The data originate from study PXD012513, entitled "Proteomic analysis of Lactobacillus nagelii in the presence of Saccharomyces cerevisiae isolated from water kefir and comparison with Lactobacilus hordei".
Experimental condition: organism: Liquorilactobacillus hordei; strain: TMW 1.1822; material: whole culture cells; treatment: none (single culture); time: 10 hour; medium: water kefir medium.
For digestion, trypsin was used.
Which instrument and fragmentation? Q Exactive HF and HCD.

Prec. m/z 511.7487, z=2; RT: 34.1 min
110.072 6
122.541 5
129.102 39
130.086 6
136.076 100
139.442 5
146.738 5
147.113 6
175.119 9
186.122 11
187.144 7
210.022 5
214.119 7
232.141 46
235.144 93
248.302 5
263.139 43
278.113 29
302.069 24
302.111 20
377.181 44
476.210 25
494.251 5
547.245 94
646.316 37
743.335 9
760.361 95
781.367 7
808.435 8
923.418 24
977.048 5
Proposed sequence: VYNVAEDGR
Estimated confidence: 99%
Monoisotopic mass: 1021.4829 Da
Cleavages seen: 7 of 8
Protein match: Crp/Fnr family transcriptional regulator (BSQ49_11605, A0A3S6QX15)
Species: Liquorilactobacillus hordei
Precursor neutral mass: 1021.483 Da
Matched peaks: Imm-Y = 136.076; y1 = 175.119; internal NV-CO = 186.122; internal NV = 214.119; y2 = 232.141; a2 = 235.144; b2 = 263.139; internal YN = 278.113; b3 = 377.181; y4 = 476.210; y5 = 547.245; y6 = 646.316; y7-NH3 = 743.335; y7 = 760.361; y8 = 923.418